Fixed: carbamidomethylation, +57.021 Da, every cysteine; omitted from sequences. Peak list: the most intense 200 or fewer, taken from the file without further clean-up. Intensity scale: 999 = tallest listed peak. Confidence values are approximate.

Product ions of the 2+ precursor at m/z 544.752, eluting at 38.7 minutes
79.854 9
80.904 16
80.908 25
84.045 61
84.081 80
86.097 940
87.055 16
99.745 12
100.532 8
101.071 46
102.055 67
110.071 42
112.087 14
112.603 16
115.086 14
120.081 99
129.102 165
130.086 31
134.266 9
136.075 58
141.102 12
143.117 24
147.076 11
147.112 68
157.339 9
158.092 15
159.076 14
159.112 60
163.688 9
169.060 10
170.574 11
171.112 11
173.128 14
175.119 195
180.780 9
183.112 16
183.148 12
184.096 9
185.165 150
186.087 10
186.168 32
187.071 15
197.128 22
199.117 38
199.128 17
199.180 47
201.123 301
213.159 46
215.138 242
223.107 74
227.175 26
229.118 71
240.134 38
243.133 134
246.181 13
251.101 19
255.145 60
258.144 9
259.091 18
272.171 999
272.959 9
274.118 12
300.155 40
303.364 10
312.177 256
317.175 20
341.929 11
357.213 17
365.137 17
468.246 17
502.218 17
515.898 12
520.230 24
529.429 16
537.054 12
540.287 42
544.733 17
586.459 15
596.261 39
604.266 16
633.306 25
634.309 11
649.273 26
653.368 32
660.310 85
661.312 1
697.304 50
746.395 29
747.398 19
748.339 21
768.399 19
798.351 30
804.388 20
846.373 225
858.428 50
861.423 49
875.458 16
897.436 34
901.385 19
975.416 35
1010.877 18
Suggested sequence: LEGESWDPR
ID confidence: very strong, 99%
Other contenders: none in contention
PTMs: none; Theoretical neutral mass: 1087.4934 Da; Share of listed intensity explained: 52%; Backbone bonds with an ion: 6 of 8; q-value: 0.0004; Species: Schistosoma mansoni; Precursor neutral mass: 1087.489 Da; Order not fixed by the main ion series: S5-D7
Peaks accounted for:
272.171 y2
86.097 imm(L/I)
215.138 a2
846.373 y7
175.119 y1
243.133 b2
660.310 y5
102.055 imm(E)
84.045 imm(E-H2O)
255.145 y2-NH3
300.155 b3
975.416 y8
187.071 internal EG
158.092 y1-NH3
159.076 internal EG-CO
112.087 imm(R-NH3)
274.118 internal SW
169.060 internal EG-H2O
661.312 y5 iso1
Likely also present: DLSYEKEDIIDHR, 3+, precursor 544.93. Ions: b2 229.118, y2 312.177, y4 540.287, y5 653.368, y6 768.399, y7 897.436

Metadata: Material from Schistosoma mansoni was analysed. Conditions of this sample: material: esophageal fragment of adult worm; time: adult, 45 days after mouse infection. Digestion protease: trypsin. Note that the instrument was Q Exactive HF.